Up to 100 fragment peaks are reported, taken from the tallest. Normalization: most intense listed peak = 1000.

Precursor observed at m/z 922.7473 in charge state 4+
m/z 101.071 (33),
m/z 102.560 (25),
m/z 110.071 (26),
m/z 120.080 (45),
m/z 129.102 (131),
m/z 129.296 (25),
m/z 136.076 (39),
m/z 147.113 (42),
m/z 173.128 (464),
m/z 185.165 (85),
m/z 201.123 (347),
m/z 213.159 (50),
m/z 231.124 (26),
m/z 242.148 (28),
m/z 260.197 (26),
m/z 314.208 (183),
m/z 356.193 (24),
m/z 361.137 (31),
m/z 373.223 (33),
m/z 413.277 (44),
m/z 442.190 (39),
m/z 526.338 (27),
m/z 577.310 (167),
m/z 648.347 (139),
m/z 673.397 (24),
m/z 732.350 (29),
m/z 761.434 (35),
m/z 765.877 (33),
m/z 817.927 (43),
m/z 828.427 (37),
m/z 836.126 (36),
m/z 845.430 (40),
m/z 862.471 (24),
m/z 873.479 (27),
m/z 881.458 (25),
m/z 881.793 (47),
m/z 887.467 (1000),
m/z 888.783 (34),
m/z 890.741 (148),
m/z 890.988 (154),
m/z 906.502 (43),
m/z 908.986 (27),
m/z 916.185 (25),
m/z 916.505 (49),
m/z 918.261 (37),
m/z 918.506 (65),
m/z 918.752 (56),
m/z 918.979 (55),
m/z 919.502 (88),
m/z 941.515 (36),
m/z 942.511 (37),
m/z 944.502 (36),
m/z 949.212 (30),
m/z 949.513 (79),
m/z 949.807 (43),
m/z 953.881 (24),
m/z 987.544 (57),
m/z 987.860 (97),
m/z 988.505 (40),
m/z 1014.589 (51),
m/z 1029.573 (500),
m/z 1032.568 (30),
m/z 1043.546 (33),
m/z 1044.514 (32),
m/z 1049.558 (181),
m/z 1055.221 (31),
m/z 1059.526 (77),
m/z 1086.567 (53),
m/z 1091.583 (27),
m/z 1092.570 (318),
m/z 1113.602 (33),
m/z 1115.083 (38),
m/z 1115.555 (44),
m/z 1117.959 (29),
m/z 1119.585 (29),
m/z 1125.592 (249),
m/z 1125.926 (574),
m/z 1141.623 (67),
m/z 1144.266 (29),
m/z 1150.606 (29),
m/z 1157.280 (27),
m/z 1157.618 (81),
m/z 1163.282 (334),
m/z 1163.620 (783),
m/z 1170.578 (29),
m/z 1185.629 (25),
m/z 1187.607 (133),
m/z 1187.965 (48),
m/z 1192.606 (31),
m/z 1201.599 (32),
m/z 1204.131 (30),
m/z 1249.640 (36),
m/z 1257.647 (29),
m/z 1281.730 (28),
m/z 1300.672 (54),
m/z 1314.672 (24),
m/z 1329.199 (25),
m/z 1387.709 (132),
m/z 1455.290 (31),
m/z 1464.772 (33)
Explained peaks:
  373.223 y3 +PTR
  577.310 y5 +GF
  648.347 y6 +A
  761.434 y7 +L
  862.471 y8 +T
  919.502 y9 +G
  1049.558 y28^3+
  1092.570 y29^3+ +E
  1125.592 y30^3+ +V
  1163.282 y31^3+ +L
  201.123 b2 +TV
  314.208 b3 +L
  413.277 b4 +V
  1185.629 b20^2+
  356.193 y3-NH3
  1014.589 y10-H2O
  173.128 a2
  101.071 Imm-Q
  120.080 Imm-F
  136.076 Imm-Y
  1125.926 y30^3+ iso1
  1163.620 y31^3+ iso1
Plausible peptides: {"TVLVEWDETSPRPYSRLNLIQGTLGTLAGFPTR": "90%"}
Calculated monoisotopic mass: 3686.9420 Da
Backbone bonds with an ion: 11 of 32
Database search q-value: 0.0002
Taxon: Akkermansia muciniphila

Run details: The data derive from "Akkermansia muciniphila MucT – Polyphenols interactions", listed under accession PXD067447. organism=Akkermansia muciniphila ATCC BAA-835. The sample: strain: MucT (ATCC BAA-835); material: cells; medium: basal medium; treatment: vehicle control; time: 12 h. The sample was digested using trypsin. The instrument was Orbitrap Exploris 480, and the fragmentation method was HCD.